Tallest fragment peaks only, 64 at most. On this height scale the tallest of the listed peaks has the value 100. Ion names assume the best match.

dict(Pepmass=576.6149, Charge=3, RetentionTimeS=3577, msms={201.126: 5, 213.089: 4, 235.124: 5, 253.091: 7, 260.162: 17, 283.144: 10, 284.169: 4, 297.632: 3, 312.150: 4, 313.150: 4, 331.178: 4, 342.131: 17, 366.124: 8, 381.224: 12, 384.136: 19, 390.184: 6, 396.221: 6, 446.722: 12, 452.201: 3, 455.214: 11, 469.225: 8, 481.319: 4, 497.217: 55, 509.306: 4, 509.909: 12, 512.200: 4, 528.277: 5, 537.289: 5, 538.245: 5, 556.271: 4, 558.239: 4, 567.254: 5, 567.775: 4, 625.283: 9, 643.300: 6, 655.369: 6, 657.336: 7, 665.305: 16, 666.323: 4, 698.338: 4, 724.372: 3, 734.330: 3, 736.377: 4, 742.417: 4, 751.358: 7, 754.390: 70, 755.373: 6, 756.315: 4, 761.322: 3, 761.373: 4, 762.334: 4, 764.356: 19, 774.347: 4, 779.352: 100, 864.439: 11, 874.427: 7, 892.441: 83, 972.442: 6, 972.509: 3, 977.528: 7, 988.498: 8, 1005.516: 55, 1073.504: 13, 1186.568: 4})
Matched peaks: 284.169 (y2), 381.224 (y3), 657.336 (y5), 754.390 (y6), 972.442 (y8), 1073.504 (y9), 764.356 (y13++), 509.909 (y13+++), 201.126 (b2), 736.377 (y6-H2O)
Best candidate: SLPDEITSMPEFPHK
ID confidence: 99%
Formula: C77H118N18O25S
Calculated monoisotopic mass: 1726.8236 Da
Error: -0.4 ppm
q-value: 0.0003
Neutral mass: 1726.823 Da

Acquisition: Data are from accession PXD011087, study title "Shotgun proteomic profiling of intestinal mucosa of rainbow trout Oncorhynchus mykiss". Sample: Oncorhynchus mykiss. Recorded for this sample: material: posterior intestinal mucosa; treatment: Yersinia ruckeri biotype 2 (A7959-11) bath exposure; time: 3 days post exposure; extract: FASP tryptic digest. Digest: trypsin. The measurements were made on TripleTOF 5600.